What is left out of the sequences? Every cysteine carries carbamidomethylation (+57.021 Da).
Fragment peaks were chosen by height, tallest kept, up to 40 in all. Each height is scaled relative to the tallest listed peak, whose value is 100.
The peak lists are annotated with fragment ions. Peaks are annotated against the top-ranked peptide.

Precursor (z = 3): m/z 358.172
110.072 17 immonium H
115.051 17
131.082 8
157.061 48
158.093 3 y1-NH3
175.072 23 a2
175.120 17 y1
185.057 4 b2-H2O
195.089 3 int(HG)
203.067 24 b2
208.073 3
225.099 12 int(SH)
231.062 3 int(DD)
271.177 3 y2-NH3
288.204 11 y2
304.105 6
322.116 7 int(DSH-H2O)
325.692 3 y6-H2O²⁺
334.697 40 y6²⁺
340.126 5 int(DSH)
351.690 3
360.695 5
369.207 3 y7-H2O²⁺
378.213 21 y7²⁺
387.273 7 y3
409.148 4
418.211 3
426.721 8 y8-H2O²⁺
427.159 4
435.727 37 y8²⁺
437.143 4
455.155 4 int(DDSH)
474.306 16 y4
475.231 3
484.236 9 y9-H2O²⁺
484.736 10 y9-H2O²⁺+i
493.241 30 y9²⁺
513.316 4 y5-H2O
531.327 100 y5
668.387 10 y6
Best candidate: SDDSHGSVLR
Estimated probability: 99%
Chemical formula: C42H69N15O18
Cleavages seen: 9 of 9
Protein match: ATP-dependent (S)-NAD(P)H-hydrate dehydratase (NAXD, Q8IW45)
Residues: 224-233
Organism: Homo sapiens
Observed mass: 1071.494 Da
Residues the ladder does not order: none

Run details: The specimen is from Homo sapiens. Fragmented by HCD.